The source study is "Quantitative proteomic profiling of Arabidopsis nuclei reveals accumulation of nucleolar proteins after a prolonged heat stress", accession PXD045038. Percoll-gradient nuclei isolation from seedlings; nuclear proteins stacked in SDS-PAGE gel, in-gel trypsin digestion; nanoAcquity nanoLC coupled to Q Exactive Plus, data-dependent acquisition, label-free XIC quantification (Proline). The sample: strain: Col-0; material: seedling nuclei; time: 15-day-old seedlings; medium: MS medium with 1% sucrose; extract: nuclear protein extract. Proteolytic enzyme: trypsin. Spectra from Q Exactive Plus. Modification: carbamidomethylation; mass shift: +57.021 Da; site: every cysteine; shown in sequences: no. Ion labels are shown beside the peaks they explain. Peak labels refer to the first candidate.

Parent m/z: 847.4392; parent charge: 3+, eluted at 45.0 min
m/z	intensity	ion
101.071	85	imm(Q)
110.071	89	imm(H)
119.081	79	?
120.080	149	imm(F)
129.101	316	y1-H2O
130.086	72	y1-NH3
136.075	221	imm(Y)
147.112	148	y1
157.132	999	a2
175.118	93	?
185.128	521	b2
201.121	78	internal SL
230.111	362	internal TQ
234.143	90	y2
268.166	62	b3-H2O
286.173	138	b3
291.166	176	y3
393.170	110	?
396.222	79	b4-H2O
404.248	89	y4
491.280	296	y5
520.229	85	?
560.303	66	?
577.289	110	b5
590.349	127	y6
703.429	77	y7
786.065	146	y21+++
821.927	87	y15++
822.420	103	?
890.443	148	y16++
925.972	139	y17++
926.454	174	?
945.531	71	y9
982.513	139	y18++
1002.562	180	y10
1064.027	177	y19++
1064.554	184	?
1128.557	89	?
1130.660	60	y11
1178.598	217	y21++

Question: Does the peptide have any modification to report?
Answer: Negative.

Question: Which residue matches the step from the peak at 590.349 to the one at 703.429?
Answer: Gap 113.080: leucine or isoleucine (L/I), residue mass 113.084.

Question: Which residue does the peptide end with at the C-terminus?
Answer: Residue: lysine (K).

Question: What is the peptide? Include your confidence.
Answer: AITQYIAHFYSDKGNQLVSLGSK
Conf.: secure, 99%
Competing matches: none close